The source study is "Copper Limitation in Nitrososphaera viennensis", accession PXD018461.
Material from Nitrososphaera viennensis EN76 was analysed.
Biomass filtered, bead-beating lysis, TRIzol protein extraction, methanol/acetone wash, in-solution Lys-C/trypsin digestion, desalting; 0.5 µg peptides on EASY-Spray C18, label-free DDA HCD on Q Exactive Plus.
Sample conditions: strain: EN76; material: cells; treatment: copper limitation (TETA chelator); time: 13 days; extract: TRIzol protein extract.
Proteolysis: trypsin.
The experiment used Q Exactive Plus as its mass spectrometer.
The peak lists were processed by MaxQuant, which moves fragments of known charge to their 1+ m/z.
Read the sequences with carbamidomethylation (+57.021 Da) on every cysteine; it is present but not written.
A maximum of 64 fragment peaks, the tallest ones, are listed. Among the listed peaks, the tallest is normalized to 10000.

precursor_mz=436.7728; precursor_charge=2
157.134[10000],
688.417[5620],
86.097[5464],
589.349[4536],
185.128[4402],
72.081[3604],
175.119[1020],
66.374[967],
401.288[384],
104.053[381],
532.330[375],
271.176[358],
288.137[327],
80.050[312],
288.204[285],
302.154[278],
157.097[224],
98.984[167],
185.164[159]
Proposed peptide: AIVGMLLR - very strong, 99%
Mods: none
Molecular formula: C39H73N11O9S
Calculated monoisotopic mass: 871.5313 Da
Error: -0.3 ppm
Explained intensity: 96%
Backbone bonds with an ion: 6 of 7
Protein match: Putative [LysW]-aminoadipate/[LysW]-glutamate kinase (argB, A0A060HQX8)
Organism: Nitrososphaera viennensis
Precursor neutral mass: 871.531 Da
Annotation: imm. V at 72.081, imm. L/I at 86.097, imm. M at 104.053, int VG at 157.097, a2 at 157.134, y1 at 175.119, b2 at 185.128, y2-NH3 at 271.176, int VGM at 288.137, y2 at 288.204, int GML at 302.154, y3 at 401.288, y4 at 532.330, y5 at 589.349, y6 at 688.417